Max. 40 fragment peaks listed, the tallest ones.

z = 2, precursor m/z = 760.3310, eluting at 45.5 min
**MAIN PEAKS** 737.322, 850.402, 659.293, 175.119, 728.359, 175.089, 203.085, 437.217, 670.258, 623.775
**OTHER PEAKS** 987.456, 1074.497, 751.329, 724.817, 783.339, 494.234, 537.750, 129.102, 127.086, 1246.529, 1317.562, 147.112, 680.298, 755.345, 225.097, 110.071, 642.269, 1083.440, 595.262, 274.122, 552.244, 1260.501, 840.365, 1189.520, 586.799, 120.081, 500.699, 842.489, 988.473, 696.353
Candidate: AMAGDSHLGGADFDR
Confidence: 99%
Next best: none
Modified residues: none | Chemical formula: C62H94N20O23S | Calculated monoisotopic mass: 1518.6521 Da | Share of listed intensity explained: 85% | Bond coverage: 12 of 14 | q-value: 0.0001 | Precursor neutral mass: 1518.647 Da
Matched peaks: 175.119 = y1 | 437.217 = y3 | 552.244 = y4 | 680.298 = y6 | 737.322 = y7 | 850.402 = y8 | 987.456 = y9 | 494.234 = y9(2+) | 1074.497 = y10 | 537.750 = y10(2+) | 1189.520 = y11 | 595.262 = y11(2+) | 1246.529 = y12 | 623.775 = y12(2+) | 1317.562 = y13 | 659.293 = y13(2+) | 724.817 = y14(2+) | 203.085 = b2 | 274.122 = b3 | 670.258 = b7 | 783.339 = b8 | 840.365 = b9 | 1083.440 = b12 | 175.089 = a2 | 642.269 = a7 | 755.345 = a8 | 751.329 = precursor-H2O(2+) | 225.097 = internal SH | 110.071 = immonium H | 120.081 = immonium F

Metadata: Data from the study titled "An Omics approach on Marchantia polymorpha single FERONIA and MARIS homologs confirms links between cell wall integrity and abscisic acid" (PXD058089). organism=Marchantia polymorpha. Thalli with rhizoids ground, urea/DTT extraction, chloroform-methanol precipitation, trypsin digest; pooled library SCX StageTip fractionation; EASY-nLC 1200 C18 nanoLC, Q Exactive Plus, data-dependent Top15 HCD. Experimental condition: run type: fraction series; material: thallus with rhizoids; pooled conditions: Tak-1, Tak-2, Mpfer-1, Mpmri-1; extract: strong cation exchange fractionation; fraction: SCX fraction 7. Peptides were generated by digestion with trypsin. MS2 spectra: HCD, acquired on Q Exactive Plus.